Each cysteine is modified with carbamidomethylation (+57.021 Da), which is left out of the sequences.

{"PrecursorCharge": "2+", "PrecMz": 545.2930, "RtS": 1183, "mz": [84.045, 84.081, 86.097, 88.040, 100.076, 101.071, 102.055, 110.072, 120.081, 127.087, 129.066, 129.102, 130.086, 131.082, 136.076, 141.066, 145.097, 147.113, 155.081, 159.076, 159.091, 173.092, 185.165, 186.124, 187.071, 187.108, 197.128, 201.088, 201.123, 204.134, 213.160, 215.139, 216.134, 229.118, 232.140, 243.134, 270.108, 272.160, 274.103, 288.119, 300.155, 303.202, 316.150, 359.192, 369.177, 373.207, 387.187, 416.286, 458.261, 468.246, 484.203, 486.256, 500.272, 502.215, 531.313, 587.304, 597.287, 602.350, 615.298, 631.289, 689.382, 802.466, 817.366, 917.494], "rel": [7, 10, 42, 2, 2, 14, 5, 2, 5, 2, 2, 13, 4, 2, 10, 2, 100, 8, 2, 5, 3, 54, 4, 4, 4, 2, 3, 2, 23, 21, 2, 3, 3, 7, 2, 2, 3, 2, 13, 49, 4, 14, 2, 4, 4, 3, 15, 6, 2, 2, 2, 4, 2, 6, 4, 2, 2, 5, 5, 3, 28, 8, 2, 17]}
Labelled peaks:
147.113: y_1 +K
204.134: y_2 +G
303.202: y_3 +V
416.286: y_4 +L
531.313: y_5 +D
602.350: y_6 +A
689.382: y_7 +S
802.466: y_8 +I
917.494: y_9 +D
173.092: b_2 +TA
288.119: b_3 +D
129.102: y_1-H2O
130.086: y_1-NH3
186.124: y_2-H2O
187.108: y_2-NH3
486.256: y_10-NH3++
155.081: b_2-H2O
270.108: b_3-H2O
145.097: a_2
131.082: int SA-CO
141.066: int SA-H2O
159.076: int SA
185.165: int LV-CO
187.071: int AD
201.123: int IS
213.160: int LV
229.118: int DI
272.160: int ISA
274.103: int SAD
300.155: int ADI
316.150: int DIS
387.187: int ADIS
84.081: Imm-K-NH3
86.097: Imm-L/I
88.040: Imm-D
Ranked matches: {"TADISADLVGK": "99%"}
Modified residues: none
Error: +0.1 ppm
Explained intensity: 82%
Backbone bonds with an ion: 9 of 10
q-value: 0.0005
Observed mass: 1088.571 Da
Order taken from the database: T1-A2

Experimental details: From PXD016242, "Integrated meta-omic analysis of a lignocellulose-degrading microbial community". The sample: organism: SEM1b microbial consortium (Ruminiclostridium thermocellum, Coprothermobacter proteolyticus, Methanothermobacter thermautotrophicus and others); material: cells from culture; medium: spruce cellulose medium; time: 13 h. The digesting enzyme was trypsin. Mass spectrometer Q Exactive, fragmentation HCD.